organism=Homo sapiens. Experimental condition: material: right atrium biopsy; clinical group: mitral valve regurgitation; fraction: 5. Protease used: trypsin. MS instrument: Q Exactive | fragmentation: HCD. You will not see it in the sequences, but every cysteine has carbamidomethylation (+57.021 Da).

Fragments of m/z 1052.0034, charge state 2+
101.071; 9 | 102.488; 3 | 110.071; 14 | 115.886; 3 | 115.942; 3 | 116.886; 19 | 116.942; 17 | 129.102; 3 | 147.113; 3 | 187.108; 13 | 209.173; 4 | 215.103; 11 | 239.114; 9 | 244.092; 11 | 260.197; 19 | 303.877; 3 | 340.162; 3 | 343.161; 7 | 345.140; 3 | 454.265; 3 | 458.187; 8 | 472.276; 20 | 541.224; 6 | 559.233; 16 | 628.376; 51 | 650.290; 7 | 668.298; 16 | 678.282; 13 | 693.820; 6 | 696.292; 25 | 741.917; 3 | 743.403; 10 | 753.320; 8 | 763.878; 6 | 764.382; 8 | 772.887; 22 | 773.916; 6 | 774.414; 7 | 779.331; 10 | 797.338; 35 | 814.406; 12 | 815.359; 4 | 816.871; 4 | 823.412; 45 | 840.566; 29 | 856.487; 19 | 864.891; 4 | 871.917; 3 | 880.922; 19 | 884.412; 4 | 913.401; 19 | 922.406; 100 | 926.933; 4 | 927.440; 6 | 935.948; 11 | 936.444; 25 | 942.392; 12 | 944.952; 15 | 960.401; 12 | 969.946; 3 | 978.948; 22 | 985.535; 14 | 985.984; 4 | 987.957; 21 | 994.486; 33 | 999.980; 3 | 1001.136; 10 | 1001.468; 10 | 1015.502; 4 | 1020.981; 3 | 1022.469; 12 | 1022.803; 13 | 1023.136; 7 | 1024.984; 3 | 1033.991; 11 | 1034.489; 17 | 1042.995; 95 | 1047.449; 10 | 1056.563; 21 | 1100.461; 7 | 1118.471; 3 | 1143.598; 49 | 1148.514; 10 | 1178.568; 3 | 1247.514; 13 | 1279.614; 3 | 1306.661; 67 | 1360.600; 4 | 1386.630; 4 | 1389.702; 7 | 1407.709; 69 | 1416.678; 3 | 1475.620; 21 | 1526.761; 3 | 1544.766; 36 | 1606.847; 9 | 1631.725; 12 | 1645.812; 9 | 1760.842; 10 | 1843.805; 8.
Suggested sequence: DVQDTHTYSAELDRPDIK, 0.99
Theoretical neutral mass: 2101.9916 Da
Mass error: +0.3 ppm
Bonds covered: 17 of 17
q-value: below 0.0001
Taxon: Homo sapiens
Stretches of unproven order: none
Ion assignments:
y1 147.113
y2 260.197
y4 472.276
y5 628.376
y6 743.403
y7 856.487
y8 985.535
y9 1056.563
y10 1143.598
y11 1306.661
y12 1407.709
y13 1544.766
y13^2+ 772.887
y14 1645.812
y14^2+ 823.412
y15 1760.842
y15^2+ 880.922
y16^2+ 944.952
y17^2+ 994.486
b2 215.103
b3 343.161
b4 458.187
b5 559.233
b6 696.292
b7 797.338
b8 960.401
b10 1118.471
b11 1247.514
b12 1360.600
b13 1475.620
b14 1631.725
b15^2+ 864.891
b16 1843.805
b16^2+ 922.406
b17^2+ 978.948
y1-H2O 129.102
y4-H2O 454.265
y12-H2O 1389.702
y13-H2O 1526.761
y13-H2O^2+ 763.878
y14-H2O^2+ 814.406
y15-H2O^2+ 871.917
y16-H2O^2+ 935.948
y16-NH3^2+ 936.444
b5-H2O 541.224
b6-H2O 678.282
b7-H2O 779.331
b8-H2O 942.392
b10-H2O 1100.461
b16-H2O^2+ 913.401
b17-H2O^2+ 969.946
a2 187.108
a6 668.298
p-H2O^2+ 1042.995
TH internal 239.114
QD internal 244.092
THT internal 340.162
QDT internal 345.140
Q immonium 101.071
H immonium 110.071
y13-H2O^2+ M+1 764.382